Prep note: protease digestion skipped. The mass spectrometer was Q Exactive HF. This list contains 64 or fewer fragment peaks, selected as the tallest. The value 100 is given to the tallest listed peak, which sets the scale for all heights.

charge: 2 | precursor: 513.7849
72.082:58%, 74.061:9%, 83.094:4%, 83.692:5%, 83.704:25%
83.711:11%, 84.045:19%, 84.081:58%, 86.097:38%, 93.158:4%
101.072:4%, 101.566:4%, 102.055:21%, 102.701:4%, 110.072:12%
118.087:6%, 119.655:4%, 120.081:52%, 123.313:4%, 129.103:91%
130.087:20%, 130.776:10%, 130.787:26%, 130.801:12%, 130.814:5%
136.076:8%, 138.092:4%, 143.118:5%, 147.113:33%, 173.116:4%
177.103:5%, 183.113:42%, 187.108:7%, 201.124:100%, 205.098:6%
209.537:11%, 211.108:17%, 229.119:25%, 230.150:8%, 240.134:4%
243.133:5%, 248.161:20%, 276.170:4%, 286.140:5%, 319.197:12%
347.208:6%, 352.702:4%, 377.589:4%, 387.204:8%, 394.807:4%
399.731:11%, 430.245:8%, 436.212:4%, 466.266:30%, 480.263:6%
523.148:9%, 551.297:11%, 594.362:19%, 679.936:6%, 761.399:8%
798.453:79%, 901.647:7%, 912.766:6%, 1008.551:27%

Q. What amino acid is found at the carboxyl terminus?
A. K, that is, lysine.

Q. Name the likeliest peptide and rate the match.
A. EVGFKFATK (prob. 0.99)

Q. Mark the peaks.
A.
  72.08 imm(V)
  74.06 imm(T)
  84.05 imm(E-H2O)
  84.08 imm(K-NH3)
  102.06 a1
  120.08 imm(F)
  129.10 y1-H2O
  130.09 y1-NH3
  147.11 y1
  177.10 internal GF-CO
  201.12 a2
  205.10 internal GF
  211.11 b2-H2O
  229.12 b2
  230.15 y2-H2O
  248.16 y2
  276.17 internal FK
  286.14 b3
  319.20 y3
  347.21 internal KFA
  399.73 y7(2+)
  466.27 y4
  480.26 internal GFKF
  594.36 y5
  761.40 b7-H2O
  798.45 y7